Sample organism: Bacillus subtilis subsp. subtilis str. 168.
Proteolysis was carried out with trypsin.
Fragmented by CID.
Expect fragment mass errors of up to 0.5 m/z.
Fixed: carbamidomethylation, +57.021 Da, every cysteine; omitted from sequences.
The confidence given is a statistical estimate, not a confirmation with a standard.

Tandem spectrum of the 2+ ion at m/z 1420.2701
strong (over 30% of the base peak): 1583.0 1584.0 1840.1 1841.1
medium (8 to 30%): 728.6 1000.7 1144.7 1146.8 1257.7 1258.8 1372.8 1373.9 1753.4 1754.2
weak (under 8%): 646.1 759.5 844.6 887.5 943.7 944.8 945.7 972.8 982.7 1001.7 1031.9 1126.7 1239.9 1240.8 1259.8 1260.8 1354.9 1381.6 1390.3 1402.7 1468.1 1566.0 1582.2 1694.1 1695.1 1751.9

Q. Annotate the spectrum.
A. 728.6 -> y_6, 759.5 -> b_7, 887.5 -> b_9, 972.8 -> a_10, 982.7 -> b_10-H2O, 1000.7 -> b_10, 1001.7 -> b_10+i, 1126.7 -> b_12-H2O, 1144.7 -> b_12, 1146.8 -> y_10, 1239.9 -> b_13-H2O, 1257.7 -> b_13, 1258.8 -> b_13+i, 1372.8 -> y_12, 1373.9 -> y_12+i, 1566.0 -> y_14-NH3, 1583.0 -> y_14, 1584.0 -> y_14+i, 1694.1 -> b_17, 1695.1 -> b_17+i, 1753.4 -> y_16, 1840.1 -> y_17, 1841.1 -> y_17+i

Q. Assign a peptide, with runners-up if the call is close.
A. AALFDQLAGISGIPILLDTSDPEEIIK
Match confidence: near certain

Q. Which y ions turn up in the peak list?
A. y6, y10, y12, y14, y16 and y17.

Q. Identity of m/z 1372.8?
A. Assignment for m/z 1372.8: y_12, i.e. the last 12 residues (LLDTSDPEEIIK), charge 1+.

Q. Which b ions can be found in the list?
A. b7, b9, b10, b12, b13 and b17.